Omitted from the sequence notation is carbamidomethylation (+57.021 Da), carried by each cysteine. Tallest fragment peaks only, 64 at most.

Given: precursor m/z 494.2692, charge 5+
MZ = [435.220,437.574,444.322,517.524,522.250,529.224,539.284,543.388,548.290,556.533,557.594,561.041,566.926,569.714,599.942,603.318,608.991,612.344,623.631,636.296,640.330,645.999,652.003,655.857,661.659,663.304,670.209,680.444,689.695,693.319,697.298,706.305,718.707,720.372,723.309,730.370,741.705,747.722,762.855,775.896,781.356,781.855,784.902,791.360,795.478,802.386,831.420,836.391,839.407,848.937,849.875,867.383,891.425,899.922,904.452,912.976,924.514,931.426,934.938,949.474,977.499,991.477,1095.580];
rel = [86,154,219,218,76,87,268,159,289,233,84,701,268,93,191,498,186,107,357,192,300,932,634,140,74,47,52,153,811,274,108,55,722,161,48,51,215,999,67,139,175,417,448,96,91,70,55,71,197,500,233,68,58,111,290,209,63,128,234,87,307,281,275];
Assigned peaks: 444.322 y4 | 543.388 y5 +V | 680.444 y6 +H | 795.478 y7 +D | 924.514 y8 +E | 1095.580 y10 +GN | 548.290 y10 2+ | 612.344 y11 2+ +K | 655.857 y12 2+ +S | 437.574 y12 3+ | 720.372 y13 2+ +E | 784.902 y14 2+ +E | 848.937 y15 2+ +K | 912.976 y16 2+ +Q | 608.991 y16 3+ | 977.499 y17 2+ +E | 652.003 y17 3+ | 689.695 y18 3+ +I | 718.707 y19 3+ +S | 747.722 y20 3+ +S | 539.284 y10-H2O 2+ | 775.896 y14-H2O 2+ | 904.452 y16-NH3 2+
Likeliest peptide: IISSIEQKEESKGNEDHVAIIK
Match probability: 99%
Runners-up: none found
PTMs: none
Chemical formula: C106H179N29O38
Theoretical neutral mass: 2466.2966 Da
Error: +5.3 ppm
Backbone bonds with an ion: 16 of 21
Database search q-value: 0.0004
Precursor neutral mass: 2466.310 Da

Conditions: Species: Arabidopsis thaliana. Sample details: material: rosette leaf, StrepTactin affinity eluate. Proteolysis: trypsin. These spectra were measured on Q Exactive.